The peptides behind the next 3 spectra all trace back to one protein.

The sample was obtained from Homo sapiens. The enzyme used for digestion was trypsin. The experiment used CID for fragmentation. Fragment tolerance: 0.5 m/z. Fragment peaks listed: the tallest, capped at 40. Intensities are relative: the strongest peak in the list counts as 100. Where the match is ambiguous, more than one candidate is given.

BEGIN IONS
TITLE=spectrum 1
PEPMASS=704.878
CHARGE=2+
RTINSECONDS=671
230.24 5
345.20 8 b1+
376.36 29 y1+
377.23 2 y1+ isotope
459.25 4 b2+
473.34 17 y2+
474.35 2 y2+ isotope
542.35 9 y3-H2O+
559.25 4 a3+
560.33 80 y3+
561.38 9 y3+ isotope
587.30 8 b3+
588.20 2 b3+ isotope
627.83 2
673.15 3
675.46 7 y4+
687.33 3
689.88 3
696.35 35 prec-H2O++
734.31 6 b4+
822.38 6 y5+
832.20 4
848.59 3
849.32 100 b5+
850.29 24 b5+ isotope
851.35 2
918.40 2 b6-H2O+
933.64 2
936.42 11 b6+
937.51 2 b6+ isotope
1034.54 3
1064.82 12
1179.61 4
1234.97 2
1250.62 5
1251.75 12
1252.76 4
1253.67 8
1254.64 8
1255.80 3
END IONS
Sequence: (tmt)-DNQFDSPK(tmt)
Certainty: 0.99
Not ruled out: nothing close

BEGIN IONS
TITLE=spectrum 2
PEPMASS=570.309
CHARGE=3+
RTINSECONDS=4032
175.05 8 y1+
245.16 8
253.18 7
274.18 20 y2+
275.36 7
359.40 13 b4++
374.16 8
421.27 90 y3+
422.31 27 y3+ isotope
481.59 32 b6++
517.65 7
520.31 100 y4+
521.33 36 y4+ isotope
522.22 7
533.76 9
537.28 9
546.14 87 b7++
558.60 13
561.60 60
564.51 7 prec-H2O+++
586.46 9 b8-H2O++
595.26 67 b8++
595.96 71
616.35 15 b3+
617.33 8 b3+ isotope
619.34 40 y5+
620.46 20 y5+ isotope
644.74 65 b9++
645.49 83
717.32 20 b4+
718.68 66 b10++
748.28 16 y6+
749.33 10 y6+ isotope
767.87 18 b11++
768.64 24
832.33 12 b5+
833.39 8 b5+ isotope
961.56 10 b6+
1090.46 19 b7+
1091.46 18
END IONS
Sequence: (tmt)-LC(cam)LTDEEVVFVR
Certainty: 0.99
Not ruled out: nothing close

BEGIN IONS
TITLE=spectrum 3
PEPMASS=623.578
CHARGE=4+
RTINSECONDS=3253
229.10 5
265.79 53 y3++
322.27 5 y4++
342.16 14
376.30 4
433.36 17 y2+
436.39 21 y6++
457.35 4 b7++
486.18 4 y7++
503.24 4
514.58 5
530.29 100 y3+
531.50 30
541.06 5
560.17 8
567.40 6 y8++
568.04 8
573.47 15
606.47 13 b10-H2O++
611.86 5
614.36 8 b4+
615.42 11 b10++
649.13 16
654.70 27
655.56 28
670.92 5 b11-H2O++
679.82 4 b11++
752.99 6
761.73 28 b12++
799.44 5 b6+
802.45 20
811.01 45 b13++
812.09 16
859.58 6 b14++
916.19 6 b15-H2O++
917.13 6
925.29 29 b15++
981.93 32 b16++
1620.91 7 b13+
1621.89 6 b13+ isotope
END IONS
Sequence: (tmt)-SSPLGQNDNSEYVPMLPGK(tmt)
Certainty: 0.99
Not ruled out: nothing close

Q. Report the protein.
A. Insulin receptor substrate 4 (IRS4, O14654).

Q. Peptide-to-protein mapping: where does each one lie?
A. LCLTDEEVVFVR (256-267), SSPLGQNDNSEYVPMLPGK (817-835), DNQFDSPK (1247-1254).

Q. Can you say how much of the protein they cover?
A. The protein has 1257 residues and they cover 39 of them (3%).